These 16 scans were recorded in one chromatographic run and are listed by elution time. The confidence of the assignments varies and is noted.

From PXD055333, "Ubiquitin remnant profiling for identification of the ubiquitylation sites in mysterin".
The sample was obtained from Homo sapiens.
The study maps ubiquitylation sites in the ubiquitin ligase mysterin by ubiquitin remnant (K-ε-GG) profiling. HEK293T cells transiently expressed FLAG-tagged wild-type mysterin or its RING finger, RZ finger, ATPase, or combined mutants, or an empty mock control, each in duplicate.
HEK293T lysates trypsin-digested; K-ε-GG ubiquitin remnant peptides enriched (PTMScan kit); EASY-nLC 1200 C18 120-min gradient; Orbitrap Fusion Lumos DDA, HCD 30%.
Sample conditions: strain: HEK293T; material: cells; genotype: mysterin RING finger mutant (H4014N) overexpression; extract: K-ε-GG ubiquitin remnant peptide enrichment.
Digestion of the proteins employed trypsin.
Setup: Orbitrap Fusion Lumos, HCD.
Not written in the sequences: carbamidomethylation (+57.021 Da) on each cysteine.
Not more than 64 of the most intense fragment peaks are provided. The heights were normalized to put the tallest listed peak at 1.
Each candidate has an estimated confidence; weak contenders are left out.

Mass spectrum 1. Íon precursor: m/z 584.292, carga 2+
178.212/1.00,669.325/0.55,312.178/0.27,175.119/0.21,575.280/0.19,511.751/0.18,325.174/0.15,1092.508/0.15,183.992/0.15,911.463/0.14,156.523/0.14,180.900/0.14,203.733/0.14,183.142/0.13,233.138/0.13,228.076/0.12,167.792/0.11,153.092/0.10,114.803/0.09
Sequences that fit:
- AGQK[GG]GYHHR, secure
Ions assigned: 175.119 = y1, 312.178 = y2, 511.751 = y7-NH3 2+, 575.280 = prec-H2O 2+, 669.325 = y5, 911.463 = y6

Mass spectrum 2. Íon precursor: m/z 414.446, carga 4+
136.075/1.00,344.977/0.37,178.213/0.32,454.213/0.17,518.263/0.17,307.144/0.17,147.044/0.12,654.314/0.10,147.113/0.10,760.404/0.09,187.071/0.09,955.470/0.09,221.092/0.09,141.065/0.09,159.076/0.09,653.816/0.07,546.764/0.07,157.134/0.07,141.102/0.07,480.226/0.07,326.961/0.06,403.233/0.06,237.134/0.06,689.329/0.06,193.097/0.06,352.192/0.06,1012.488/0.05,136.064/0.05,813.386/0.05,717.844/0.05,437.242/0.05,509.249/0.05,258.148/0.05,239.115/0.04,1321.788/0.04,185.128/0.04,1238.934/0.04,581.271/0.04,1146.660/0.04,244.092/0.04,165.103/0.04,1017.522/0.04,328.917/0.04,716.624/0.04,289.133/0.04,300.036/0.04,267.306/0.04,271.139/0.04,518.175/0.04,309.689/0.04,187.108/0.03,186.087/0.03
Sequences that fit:
- YGADVHTQSK[GG]FCK, probable
Ions assigned: 136.075 = immonium Y, 147.113 = y1, 193.097 = a2, 221.092 = b2, 244.092 = int. GAD, 289.133 = y2-H2O, 307.144 = y2, 454.213 = y3, 717.844 = y11 2+, 1012.488 = y7

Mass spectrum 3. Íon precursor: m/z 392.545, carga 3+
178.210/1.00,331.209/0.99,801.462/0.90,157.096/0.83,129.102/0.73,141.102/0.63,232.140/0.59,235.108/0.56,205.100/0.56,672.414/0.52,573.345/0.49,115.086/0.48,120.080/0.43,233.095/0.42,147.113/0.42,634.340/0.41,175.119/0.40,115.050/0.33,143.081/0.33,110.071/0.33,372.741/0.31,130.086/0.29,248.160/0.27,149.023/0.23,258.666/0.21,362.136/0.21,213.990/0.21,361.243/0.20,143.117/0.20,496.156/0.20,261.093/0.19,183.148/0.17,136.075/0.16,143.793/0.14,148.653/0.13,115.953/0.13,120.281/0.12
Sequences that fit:
- AATMEVK[GG]VGR, secure
Ions assigned: 115.086 = a2, 143.081 = b2, 175.119 = y1, 232.140 = y2, 331.209 = y3, 362.136 = int. TME, 573.345 = y4, 672.414 = y5, 801.462 = y6

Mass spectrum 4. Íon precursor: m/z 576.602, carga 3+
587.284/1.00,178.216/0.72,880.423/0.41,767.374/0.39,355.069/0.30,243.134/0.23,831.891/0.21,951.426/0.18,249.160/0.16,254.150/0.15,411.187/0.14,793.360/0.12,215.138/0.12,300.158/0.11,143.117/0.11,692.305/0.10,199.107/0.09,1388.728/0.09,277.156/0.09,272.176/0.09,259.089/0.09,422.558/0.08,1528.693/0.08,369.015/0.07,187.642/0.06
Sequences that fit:
- YLEEK[GG]GTTEEVCR, probable
Ions assigned: 249.160 = a2, 277.156 = b2, 692.305 = y5, 793.360 = y6, 951.426 = y8

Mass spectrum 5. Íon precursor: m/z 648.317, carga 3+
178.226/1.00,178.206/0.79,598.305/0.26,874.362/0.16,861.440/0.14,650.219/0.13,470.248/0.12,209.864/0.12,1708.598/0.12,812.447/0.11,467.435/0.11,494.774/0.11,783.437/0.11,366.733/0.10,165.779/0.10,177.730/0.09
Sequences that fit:
- WK[GG]DGSGEVGTTLQGHTR, probable
Ions assigned: 470.248 = y4, 598.305 = y5, 812.447 = y7, 874.362 = b7

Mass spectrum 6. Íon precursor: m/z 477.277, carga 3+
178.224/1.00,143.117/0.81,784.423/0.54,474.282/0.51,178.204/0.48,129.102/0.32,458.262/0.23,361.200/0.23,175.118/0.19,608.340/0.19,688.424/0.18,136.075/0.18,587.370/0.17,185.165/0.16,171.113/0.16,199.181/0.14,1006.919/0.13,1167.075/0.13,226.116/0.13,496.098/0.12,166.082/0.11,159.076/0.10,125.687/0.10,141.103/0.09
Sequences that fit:
- KLEK[GG]ETIIWR, favoured
- K[GG]LEKETIIWR, outside chance
Too few site-determining ions to place the modification firmly.
Ions assigned for the leading candidate: 175.118 = y1, 361.200 = y2, 474.282 = y3, 587.370 = y4, 688.424 = y5

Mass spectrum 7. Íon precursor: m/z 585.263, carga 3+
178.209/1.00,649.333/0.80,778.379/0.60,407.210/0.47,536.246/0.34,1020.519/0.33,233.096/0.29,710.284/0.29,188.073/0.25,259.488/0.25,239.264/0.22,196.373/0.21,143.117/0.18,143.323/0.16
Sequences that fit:
- MEDETQK[GG]ELETMR, probable
Ions assigned: 233.096 = a2, 407.210 = y3, 536.246 = y4, 649.333 = y5, 778.379 = y6, 1020.519 = y7

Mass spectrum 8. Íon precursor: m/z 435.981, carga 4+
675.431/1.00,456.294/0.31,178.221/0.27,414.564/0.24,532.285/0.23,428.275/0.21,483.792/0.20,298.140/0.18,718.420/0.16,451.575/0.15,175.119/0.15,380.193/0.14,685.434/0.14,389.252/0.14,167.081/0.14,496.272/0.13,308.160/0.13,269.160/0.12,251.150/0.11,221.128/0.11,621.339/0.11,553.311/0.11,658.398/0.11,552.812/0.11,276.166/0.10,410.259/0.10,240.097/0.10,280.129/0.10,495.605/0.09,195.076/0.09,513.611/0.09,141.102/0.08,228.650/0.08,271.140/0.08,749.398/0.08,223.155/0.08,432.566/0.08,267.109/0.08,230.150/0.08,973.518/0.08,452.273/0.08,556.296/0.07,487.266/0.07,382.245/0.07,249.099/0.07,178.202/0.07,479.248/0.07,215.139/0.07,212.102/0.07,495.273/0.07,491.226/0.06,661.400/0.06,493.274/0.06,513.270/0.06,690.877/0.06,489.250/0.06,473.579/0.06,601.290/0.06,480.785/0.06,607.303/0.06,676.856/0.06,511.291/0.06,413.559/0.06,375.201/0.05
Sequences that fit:
- EQLEHIK[GG]THELHL, secure
Ions assigned: 240.097 = b2-H2O, 251.150 = y2-H2O, 269.160 = y2, 375.201 = y6 2+, 382.245 = y3, 414.564 = y9 3+, 487.266 = y7-H2O 2+, 493.274 = y4-H2O, 495.273 = y11 3+, 495.605 = y11 3+ iso1, 496.272 = y7 2+, 511.291 = y4, 552.812 = y8 2+, 553.311 = y8 2+ iso1, 607.303 = b9-NH3 2+, 621.339 = y9 2+, 676.856 = y10-H2O 2+, 749.398 = y6, 973.518 = y7-H2O

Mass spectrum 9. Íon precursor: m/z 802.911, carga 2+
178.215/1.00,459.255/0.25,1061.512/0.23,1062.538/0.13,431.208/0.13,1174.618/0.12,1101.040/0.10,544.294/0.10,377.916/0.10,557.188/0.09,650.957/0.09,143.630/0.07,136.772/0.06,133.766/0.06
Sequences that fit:
- MGK[GG]LCIEVTPQSK, probable
Ions assigned: 431.208 = b3, 459.255 = y4, 544.294 = b4, 1174.618 = y10

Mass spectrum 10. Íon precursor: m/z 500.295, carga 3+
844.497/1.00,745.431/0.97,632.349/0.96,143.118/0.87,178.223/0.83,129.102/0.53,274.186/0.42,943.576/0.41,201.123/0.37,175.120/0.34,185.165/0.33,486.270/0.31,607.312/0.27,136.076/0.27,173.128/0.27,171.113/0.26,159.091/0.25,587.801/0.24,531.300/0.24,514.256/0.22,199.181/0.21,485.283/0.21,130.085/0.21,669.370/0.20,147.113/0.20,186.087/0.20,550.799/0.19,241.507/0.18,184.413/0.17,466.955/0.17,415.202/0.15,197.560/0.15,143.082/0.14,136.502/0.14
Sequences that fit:
- AVSLGQVVITK[GG]NR, secure
Ions assigned: 143.118 = a2, 171.113 = b2, 173.128 = int. SL-CO, 175.120 = y1, 186.087 = int. GQ, 201.123 = int. SL, 531.300 = y3, 632.349 = y4, 745.431 = y5, 844.497 = y6, 943.576 = y7

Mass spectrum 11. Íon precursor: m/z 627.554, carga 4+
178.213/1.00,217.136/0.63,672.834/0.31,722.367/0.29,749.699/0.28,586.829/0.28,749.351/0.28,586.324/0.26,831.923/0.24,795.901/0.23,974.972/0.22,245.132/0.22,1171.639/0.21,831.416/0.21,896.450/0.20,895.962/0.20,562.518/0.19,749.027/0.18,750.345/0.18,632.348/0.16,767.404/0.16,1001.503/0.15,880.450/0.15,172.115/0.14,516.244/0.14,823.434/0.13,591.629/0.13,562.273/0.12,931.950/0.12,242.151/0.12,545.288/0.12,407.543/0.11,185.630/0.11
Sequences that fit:
- MLQGESAEAFVAK[GG]HAMHQTGHL, probable
Ions assigned: 217.136 = a2, 245.132 = b2, 516.244 = y9 2+, 562.273 = b15 3+, 672.834 = y11 2+, 722.367 = y12 2+, 795.901 = y13 2+, 831.416 = y14 2+, 831.923 = y14 2+ iso1, 974.972 = y17 2+

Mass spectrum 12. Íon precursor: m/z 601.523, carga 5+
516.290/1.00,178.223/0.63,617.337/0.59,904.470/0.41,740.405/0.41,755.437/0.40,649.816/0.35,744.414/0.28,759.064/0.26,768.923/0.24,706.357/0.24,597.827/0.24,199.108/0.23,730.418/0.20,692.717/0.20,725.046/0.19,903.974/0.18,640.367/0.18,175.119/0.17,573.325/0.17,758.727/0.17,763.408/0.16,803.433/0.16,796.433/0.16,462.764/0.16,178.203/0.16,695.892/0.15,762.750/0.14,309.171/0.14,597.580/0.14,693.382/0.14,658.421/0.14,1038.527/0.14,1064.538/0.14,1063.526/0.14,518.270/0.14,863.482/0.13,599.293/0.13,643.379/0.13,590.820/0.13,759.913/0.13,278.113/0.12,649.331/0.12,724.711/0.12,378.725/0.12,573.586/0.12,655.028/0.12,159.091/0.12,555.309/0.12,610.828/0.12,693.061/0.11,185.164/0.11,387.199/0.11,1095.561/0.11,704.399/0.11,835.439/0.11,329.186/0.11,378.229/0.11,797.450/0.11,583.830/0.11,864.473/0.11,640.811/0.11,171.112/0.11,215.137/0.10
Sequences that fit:
- TPGYVVTPHTMNLLK[GG]QHLEITGGQVR, probable
Ions assigned: 171.112 = a2, 175.119 = y1, 199.108 = b2, 309.171 = y6 2+, 329.186 = int. ITGG, 516.290 = y5, 518.270 = b5, 555.309 = y10 2+, 610.828 = y11-NH3 2+, 617.337 = b6, 640.811 = b12-H2O 2+, 649.816 = b12 2+, 706.357 = b13 2+, 730.418 = y7, 740.405 = y12 2+, 758.727 = b19 3+, 759.064 = b19 3+ iso1, 762.750 = y19 3+, 796.433 = b20 3+, 1064.538 = b18-NH3 2+

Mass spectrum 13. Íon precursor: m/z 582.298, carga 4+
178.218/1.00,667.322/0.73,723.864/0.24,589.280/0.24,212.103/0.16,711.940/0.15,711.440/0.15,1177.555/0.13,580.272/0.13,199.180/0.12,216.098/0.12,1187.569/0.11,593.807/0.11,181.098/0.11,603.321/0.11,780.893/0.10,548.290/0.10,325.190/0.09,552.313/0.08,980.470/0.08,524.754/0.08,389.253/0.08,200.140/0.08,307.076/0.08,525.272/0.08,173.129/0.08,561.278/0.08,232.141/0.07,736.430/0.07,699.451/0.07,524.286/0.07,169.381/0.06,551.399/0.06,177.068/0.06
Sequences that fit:
- FGFLTVTNLGVENMNHYK[GG]K, probable
- FGFLTVTNLGVENMNHYKK[GG], outside chance
Too few site-determining ions to place the modification firmly.
Ions assigned for the leading candidate: 389.253 = y2, 524.754 = y7 2+, 548.290 = b5-H2O, 552.313 = y3, 580.272 = y8-H2O 2+, 589.280 = y8 2+, 667.322 = y10 2+, 723.864 = y11 2+, 780.893 = y12 2+, 1177.555 = y8

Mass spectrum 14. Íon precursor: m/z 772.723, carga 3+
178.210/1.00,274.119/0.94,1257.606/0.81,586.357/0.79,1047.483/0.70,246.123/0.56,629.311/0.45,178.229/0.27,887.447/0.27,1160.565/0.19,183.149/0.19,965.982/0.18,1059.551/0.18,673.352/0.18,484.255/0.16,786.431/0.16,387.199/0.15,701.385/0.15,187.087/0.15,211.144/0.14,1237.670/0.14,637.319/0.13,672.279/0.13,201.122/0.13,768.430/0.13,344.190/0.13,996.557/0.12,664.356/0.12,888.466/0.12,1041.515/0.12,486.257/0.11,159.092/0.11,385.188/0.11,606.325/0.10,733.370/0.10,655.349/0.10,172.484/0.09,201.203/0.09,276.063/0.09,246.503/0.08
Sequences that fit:
- SWLSK[GG]TLEPICDADPSALAK, probable
Ions assigned: 159.092 = immonium W, 183.149 = int. PI-CO, 201.122 = y2-NH3, 211.144 = int. PI, 246.123 = a2, 274.119 = b2, 276.063 = int. CD, 387.199 = b3, 586.357 = y6, 629.311 = y12 2+, 701.385 = y7, 887.447 = y9, 1047.483 = y10, 1059.551 = b8, 1160.565 = y11, 1257.606 = y12

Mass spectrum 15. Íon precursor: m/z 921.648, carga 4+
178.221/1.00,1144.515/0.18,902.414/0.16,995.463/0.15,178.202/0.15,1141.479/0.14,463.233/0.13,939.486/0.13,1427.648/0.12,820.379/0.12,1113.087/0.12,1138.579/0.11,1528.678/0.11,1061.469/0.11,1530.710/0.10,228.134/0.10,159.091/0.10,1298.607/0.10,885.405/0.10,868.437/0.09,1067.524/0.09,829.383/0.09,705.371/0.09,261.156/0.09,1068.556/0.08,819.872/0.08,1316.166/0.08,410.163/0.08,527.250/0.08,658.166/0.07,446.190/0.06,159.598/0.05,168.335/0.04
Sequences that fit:
- EGTSAVENLNEMQCMWFQTECAQAYK[GG]AMNK, probable
Ions assigned: 159.091 = immonium W, 228.134 = int. NL, 261.156 = y2, 446.190 = b5, 463.233 = y4, 527.250 = b6-H2O, 705.371 = y5, 819.872 = y13-H2O 2+, 820.379 = y13-NH3 2+, 868.437 = y6, 902.414 = y14 2+, 939.486 = y7, 995.463 = y15 2+, 1067.524 = y8, 1138.579 = y9, 1144.515 = b11, 1298.607 = y10, 1427.648 = y11, 1528.678 = y12

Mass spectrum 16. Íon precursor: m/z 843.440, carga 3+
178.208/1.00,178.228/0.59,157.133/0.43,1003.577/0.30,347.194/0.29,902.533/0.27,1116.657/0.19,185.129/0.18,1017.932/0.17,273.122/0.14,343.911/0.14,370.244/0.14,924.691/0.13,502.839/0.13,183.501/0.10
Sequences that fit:
- AIGNTFFDAGAAEFLTSK[GG]LIAEK, uncertain
Ions assigned: 157.133 = a2, 185.129 = b2, 273.122 = int. GNT, 347.194 = y3, 902.533 = y7, 1003.577 = y8, 1116.657 = y9